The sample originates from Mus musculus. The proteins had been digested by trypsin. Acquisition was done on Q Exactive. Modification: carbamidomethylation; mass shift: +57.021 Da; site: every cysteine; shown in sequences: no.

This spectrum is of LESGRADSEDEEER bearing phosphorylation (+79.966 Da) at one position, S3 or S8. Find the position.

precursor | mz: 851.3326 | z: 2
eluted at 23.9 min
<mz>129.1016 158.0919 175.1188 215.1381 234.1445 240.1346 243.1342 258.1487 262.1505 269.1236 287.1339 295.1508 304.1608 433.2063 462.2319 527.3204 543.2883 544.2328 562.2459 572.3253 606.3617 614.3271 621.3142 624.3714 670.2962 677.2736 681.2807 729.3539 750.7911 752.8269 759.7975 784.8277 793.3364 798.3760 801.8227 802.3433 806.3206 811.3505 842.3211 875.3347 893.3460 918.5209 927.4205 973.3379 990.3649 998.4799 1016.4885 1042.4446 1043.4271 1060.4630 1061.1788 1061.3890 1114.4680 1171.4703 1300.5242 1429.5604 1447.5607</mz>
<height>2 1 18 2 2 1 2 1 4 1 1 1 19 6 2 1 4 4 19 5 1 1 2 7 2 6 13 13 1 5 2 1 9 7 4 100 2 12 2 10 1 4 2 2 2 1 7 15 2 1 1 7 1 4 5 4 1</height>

It is on S8, making the peptide LESGRADS(ph)EDEEER. The ions b_5 at 543.2883, b_6 at 614.3271 and b_7 at 729.3539 fit S8 and not S3.

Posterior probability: 0.99
Explained peaks: 158.0919 y_1-NH3 | 175.1188 y_1 | 215.1381 a_2 | 243.1342 b_2 | 287.1339 y_2-NH3 | 304.1608 y_2 | 433.2063 y_3 | 543.2883 b_5 | 544.2328 y_4-H2O | 562.2459 y_4 | 614.3271 b_6 | 677.2736 y_5 | 681.2807 y_12-H3PO4++ | 729.3539 b_7 | 798.3760 b_8-H3PO4 | 802.3433 parent-H3PO4++ | 806.3206 y_6 | 842.3211 parent-H2O++ | 875.3347 y_7-H3PO4 | 927.4205 b_9-H3PO4 | 990.3649 y_8-H3PO4 | 1042.4446 b_10-H3PO4 | 1300.5242 b_12-H3PO4 | 1429.5604 b_13-H3PO4